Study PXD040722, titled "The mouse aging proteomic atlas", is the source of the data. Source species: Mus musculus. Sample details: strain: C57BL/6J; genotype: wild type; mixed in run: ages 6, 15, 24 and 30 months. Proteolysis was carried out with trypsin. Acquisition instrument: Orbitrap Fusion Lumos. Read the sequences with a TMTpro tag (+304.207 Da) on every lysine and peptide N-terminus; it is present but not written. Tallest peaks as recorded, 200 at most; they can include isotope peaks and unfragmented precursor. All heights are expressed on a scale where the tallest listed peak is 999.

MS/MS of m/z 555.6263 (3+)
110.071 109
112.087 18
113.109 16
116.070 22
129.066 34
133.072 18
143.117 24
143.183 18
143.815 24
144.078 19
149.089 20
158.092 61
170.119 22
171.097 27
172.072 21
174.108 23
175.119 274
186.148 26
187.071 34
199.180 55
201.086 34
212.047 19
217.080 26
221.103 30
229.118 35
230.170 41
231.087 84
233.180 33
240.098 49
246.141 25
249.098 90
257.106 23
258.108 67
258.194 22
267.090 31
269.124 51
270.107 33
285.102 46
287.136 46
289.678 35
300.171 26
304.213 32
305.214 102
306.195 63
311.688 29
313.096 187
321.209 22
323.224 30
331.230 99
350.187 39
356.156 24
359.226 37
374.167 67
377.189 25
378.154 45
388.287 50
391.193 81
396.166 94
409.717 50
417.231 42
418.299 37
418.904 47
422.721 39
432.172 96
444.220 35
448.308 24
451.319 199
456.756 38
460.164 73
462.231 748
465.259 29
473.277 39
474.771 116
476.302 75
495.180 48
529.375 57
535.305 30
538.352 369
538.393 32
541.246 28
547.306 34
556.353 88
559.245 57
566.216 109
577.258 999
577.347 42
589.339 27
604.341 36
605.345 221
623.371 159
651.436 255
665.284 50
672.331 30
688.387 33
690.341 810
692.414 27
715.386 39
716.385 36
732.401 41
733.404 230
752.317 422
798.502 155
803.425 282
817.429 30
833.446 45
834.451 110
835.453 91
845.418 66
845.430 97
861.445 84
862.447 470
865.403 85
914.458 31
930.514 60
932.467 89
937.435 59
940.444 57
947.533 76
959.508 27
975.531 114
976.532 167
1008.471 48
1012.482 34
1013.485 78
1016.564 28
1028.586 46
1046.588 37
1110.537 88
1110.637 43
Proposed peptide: no peptide assigned
Precursor neutral mass: 1663.857 Da